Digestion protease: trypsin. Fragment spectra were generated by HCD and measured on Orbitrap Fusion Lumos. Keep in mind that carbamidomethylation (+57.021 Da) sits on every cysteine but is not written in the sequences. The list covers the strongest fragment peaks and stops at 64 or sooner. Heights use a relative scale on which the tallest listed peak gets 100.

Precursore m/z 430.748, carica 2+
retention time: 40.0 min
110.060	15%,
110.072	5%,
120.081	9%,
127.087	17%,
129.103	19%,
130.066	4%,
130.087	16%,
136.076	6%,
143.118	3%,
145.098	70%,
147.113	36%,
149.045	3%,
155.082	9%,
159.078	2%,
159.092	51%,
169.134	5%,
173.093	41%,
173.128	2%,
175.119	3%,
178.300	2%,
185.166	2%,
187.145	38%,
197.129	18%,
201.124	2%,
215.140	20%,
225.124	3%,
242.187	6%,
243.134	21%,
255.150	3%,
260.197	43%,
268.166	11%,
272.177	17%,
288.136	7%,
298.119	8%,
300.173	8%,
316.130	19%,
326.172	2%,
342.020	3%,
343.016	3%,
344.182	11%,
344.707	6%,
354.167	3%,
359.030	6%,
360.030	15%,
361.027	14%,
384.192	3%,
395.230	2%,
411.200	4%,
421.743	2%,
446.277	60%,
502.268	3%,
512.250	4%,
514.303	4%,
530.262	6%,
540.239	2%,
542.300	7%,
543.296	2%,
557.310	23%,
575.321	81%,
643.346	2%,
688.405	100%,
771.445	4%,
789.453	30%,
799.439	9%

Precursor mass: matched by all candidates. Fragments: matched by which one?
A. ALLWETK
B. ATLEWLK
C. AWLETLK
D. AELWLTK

ATLEWLK, candidate B. Matches among the b and y ions: 3 for A, 9 for B, 4 for C and 3 for D.

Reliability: firm, 99%
Peaks accounted for: 129.103 y1-H2O, 130.087 y1-NH3, 145.098 a2, 147.113 y1, 155.082 b2-H2O, 159.092 imm. W, 173.093 b2, 187.145 internal TL-CO, 197.129 internal TL-H2O, 215.140 internal TL, 225.124 internal LE-H2O, 242.187 y2-H2O, 243.134 internal LE, 260.197 y2, 268.166 b3-H2O, 272.177 internal WL-CO, 288.136 internal EW-CO, 298.119 internal EW-H2O, 300.173 internal WL, 316.130 internal EW, 326.172 internal TLE-H2O, 344.182 internal TLE, 344.707 y5++, 395.230 y6++, 421.743 parent-H2O++, 446.277 y3, 530.262 internal TLEW, 542.300 internal LEWL, 557.310 y4-H2O, 575.321 y4, 688.405 y5, 771.445 y6-H2O, 789.453 y6